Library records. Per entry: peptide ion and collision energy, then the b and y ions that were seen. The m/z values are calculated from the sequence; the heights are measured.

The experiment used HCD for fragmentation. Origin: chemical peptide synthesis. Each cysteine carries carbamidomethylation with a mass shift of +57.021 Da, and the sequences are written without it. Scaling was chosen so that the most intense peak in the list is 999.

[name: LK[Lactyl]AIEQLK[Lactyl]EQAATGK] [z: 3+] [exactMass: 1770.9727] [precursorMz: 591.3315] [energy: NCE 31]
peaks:
147.113	947 = y1
204.134	493 = y2
288.161	62 = y6^2
305.182	365 = y3
314.207	334 = b2
352.682	16 = y7^2
376.219	261 = y4
378.219	14 = b6^2
385.245	583 = b3
434.761	41 = b7^2
447.256	448 = y5
452.740	49 = y8^2
509.282	270 = y9^2
534.819	60 = b8^2
573.312	556 = y10^2
575.315	656 = y6
627.371	76 = b5
698.888	36 = b11^2
704.357	999 = y7
755.430	256 = b6
784.930	29 = b13^2
829.952	23 = y14^2
868.514	347 = b7
904.473	614 = y8
1017.557	89 = y9

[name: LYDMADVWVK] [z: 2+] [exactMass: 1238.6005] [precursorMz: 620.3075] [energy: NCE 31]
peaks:
147.113	643 = y1
246.181	341 = y2
277.155	260 = b2
392.182	614 = b3
424.720	15 = y7^2
432.261	779 = y3
523.222	63 = b4
531.329	360 = y4
646.356	372 = y5
717.393	352 = y6
848.433	311 = y7
963.460	999 = y8
1126.524	164 = y9

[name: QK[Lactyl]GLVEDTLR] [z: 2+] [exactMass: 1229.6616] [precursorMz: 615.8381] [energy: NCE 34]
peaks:
175.119	999 = y1
288.203	174 = y2
329.182	427 = b2
386.203	180 = b3
389.251	243 = y3
504.278	65 = y4
633.320	210 = y5
732.389	313 = y6
842.425	88 = b7
902.494	282 = y8

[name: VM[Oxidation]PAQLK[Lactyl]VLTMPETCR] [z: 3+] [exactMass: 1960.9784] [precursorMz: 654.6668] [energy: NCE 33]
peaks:
175.119	578 = y1
247.111	742 = b2
344.164	186 = b3
415.201	197 = b4
428.733	875 = b7^2
478.268	266 = b8^2
543.260	413 = b5
656.344	997 = b6
856.460	999 = b7
955.528	593 = b8
1068.612	63 = b9

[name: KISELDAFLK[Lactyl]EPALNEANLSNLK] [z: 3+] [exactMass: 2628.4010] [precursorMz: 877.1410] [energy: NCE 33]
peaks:
147.113	214 = y1
242.186	38 = b2
260.197	94 = y2
374.240	122 = y3
458.261	70 = b4
461.272	432 = y4
571.345	104 = b5
574.356	106 = y5
642.351	344 = y12^2
686.372	111 = b6
688.399	236 = y6
757.409	196 = b7
759.436	371 = y7
814.451	50 = b14^2
871.472	71 = b15^2
888.479	284 = y8
904.477	431 = b8
971.512	220 = b17^2
972.525	122 = y17^2
1002.521	652 = y9
1017.562	585 = b9
1115.605	290 = y10
1186.643	141 = y11
1217.678	215 = b10
1283.695	999 = y12
1346.720	362 = b11
1412.738	143 = y13
1514.810	56 = b13
1612.854	44 = y14

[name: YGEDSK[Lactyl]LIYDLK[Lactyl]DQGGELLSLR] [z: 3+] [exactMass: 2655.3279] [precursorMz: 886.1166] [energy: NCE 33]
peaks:
175.119	487 = y1
221.092	77 = b2
288.203	114 = y2
375.235	392 = y3
465.162	84 = b4
488.319	228 = y4
601.403	268 = y5
730.446	108 = y6
787.467	231 = y7
844.489	792 = y8
865.394	305 = b7
972.547	434 = y9
978.478	198 = b8
1087.574	999 = y10
1256.568	68 = b10
1287.690	287 = y11
1400.774	71 = y12
1515.801	98 = y13